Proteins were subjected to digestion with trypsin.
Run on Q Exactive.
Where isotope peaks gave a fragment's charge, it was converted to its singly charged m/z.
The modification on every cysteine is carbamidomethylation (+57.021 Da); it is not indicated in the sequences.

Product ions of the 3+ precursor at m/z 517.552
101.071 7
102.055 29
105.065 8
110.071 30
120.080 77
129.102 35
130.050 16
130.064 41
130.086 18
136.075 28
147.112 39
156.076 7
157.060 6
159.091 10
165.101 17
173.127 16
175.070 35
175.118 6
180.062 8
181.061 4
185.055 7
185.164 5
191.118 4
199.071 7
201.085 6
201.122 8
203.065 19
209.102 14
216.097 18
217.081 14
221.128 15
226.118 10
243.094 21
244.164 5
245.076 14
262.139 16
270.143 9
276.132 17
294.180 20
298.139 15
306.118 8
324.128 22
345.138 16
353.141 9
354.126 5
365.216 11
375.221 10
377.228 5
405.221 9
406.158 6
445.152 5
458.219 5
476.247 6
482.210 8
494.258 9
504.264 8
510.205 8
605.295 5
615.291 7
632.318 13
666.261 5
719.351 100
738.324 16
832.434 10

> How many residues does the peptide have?
The peptide has 13 residues.

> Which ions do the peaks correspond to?
102.055: immonium E, 110.071: immonium H, 120.080: immonium F, 129.102: y1-H2O, 130.086: y1-NH3, 147.112: y1, 159.091: immonium W, 294.180: y2, 306.118: b3-H2O, 324.128: b3, 365.216: y3, 445.152: int. DEEA, 476.247: y4-H2O, 482.210: a4, 494.258: y4, 510.205: b4, 605.295: y5-H2O, 666.261: b6-H2O, 738.324: y6

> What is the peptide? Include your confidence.
GEHWSSEDEEAFK (99%)